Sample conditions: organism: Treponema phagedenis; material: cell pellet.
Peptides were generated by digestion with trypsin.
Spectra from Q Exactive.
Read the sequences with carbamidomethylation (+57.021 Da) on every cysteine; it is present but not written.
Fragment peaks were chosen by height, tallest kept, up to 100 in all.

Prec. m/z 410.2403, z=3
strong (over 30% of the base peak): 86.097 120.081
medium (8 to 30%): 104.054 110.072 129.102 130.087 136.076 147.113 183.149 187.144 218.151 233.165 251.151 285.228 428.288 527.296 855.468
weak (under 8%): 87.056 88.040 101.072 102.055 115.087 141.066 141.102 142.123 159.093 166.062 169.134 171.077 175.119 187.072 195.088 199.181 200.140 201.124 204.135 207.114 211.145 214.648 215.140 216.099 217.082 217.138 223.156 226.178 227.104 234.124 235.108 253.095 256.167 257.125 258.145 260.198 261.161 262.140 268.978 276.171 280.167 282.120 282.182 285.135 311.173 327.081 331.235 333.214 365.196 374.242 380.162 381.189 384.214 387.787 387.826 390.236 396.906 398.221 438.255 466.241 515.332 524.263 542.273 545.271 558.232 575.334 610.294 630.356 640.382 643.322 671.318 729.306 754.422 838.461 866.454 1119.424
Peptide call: LFITNIHGSVK (0.99)
Molecular formula: C57H93N15O15
Calculated mass: 1227.6976 Da
Intensity explained: 59%
Bonds covered: 8 of 10
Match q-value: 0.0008
Protein: Anti-sigma factor antagonist (FUT82_07460, A0A0B7H111)
Stretches of unproven order: L1-F2, S9-V10
Interpreted peaks: y1 = 147.11 | y3 = 333.21 | y4 = 390.24 | y5 = 527.30 | y6 = 640.38 | y7 = 754.42 | y8 = 855.47 | b2 = 261.16 | b3 = 374.24 | y1-18 = 129.10 | y1-17 = 130.09 | a2 = 233.17 | int. IT-28 = 187.14 | int. HG = 195.09 | int. IT = 215.14 | int. TN = 216.10 | int. HGS = 282.12 | int. NIH = 365.20 | int. HGSV = 381.19 | int. TNIH = 466.24 | L/I immonium = 86.10 | N immonium = 87.06 | H immonium = 110.07 | F immonium = 120.08
Looks chimeric with: LHFSGEMPIAK [z=3] - y2 = 218.15 | b2 = 251.15 | y3 = 331.24 | b3 = 398.22 | y4 = 428.29 | b5 = 542.27 | b6 = 671.32